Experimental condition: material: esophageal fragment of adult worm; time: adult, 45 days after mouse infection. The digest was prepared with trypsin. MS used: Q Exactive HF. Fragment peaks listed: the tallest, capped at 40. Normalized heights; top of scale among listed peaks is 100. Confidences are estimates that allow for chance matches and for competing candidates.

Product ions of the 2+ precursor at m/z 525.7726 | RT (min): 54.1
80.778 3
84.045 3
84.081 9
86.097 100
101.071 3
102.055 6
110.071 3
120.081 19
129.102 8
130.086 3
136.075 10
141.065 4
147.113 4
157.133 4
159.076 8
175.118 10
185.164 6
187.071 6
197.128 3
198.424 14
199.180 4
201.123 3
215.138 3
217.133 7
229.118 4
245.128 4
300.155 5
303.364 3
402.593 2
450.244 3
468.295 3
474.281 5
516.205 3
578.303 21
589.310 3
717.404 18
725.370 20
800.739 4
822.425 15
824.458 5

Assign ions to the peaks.
175.118 y1, 450.244 y3, 578.303 y4, 725.370 y5, 822.425 y6, 229.118 b2, 201.123 a2, 217.133 internal PF-CO, 245.128 internal PF, 84.045 imm. Q-NH3, 86.097 imm. L/I, 101.071 imm. Q, 120.081 imm. F

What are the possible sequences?
  LDPFQFQR - near certain, 99%